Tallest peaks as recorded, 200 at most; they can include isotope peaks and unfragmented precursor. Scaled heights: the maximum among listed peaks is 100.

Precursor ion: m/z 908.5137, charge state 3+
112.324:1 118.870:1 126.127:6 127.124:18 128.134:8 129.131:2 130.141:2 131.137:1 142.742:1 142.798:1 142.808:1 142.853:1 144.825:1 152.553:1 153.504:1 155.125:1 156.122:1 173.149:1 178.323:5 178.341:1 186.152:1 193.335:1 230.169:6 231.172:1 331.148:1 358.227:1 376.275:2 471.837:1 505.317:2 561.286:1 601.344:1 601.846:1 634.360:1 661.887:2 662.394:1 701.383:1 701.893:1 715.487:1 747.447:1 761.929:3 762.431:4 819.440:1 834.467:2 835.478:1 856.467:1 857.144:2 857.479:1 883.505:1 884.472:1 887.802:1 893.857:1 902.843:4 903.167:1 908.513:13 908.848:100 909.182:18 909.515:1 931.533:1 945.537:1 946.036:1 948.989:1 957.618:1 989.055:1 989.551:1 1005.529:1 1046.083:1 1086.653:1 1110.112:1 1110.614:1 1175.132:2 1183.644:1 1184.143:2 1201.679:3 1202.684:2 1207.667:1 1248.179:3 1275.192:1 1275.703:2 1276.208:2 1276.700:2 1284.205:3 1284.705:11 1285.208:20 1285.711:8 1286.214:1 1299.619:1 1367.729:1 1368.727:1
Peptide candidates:
  (+229.16)-QK(+229.16)LEEDAEMK(+229.16)SLEEK(+229.16) (0.99)
Mods: a TMT 6/10/11-plex tag on the N-terminus, a TMT 6/10/11-plex tag on K2, a TMT 6/10/11-plex tag on K10 and a TMT 6/10/11-plex tag on K15
Intensity explained: 33%
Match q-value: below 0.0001
Protein match: Lupus La protein (SSB, P05455)
Protein positions: 215-229
Taxon: Homo sapiens
Observed mass: 2722.519 Da
Residues the ladder does not order: L3-E4, A7-E8, M9-K10
Peaks accounted for:
ion	m/z
reporter ion	126.127
reporter ion	127.124
reporter ion	128.134
reporter ion	129.131
reporter ion	130.141
reporter ion	131.137
intact tag	230.169
intact tag M+1	231.172
b1	358.227
y1	376.275
y2	505.317
b6 2+	601.344
b6 2+ M+1	601.846
y3	634.360
y7 2+	661.887
y7 2+ M+1	662.394
b8 2+	701.383
b2	715.487
y4	747.447
y9 2+	761.929
y9 2+ M+1	762.431
y10 2+	819.440
y5	834.467
y5 M+1	835.478
parent-NH3 3+	902.843
parent 3+	908.513
b10 2+	945.537
b10 2+ M+1	946.036
b4	957.618
b11 2+	989.055
b11 2+ M+1	989.551
b5	1086.653
b13 2+	1110.112
b13 2+ M+1	1110.614
y14-NH3 2+	1175.132
y14 2+	1183.644
b6	1201.679
b6 M+1	1202.684

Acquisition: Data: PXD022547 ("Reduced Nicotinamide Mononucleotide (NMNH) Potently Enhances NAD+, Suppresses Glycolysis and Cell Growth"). The sample was taken from Homo sapiens. The sample: material: cultured cells. The proteins were cleaved with trypsin. Fragmentation was carried out by HCD, with Orbitrap Fusion Lumos as the instrument.